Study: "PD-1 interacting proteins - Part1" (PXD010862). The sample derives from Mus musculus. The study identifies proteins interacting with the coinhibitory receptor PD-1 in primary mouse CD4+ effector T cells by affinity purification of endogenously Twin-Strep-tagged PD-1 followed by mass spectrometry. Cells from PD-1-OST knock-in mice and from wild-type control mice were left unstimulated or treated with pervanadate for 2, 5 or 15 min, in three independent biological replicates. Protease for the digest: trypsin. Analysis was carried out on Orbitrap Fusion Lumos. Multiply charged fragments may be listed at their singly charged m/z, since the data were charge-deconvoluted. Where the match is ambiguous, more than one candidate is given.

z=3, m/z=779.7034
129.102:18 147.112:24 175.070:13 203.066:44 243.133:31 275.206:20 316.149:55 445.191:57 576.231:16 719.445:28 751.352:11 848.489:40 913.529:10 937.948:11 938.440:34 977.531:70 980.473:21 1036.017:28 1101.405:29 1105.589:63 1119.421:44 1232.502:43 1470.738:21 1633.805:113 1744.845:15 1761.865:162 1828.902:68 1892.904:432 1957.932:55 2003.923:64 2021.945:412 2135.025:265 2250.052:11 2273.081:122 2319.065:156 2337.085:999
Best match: SDLEMQYETLQEELM(ox)ALKK with a sodium ion in place of a proton (+21.982 Da) (unlocalised) - very likely, 90%
Source protein: Keratin, type I cytoskeletal 9 (KRT9, P35527)
Residues: 272-290
Taxon: Homo sapiens
Observed mass: 2336.088 Da
Marked peaks:
129.102: y1-H2O
147.112: y1
175.070: a2
203.066: b2
243.133: int(LE)
275.206: y2
316.149: b3
445.191: b4
576.231: b5
719.445: y6
848.489: y7
913.529: y8-CH4SO
937.948: y15-H2O 2+
938.440: y15-NH3 2+
977.531: y8
1101.405: b9-H2O
1105.589: y9
1119.421: b9
1232.502: b10
1470.738: y12
1633.805: y13
1744.845: y14-NH3
1761.865: y14
1828.902: y15-CH4SO
1892.904: y15
2003.923: y16-H2O
2021.945: y16
2135.025: y17
2250.052: y18
2337.085: parent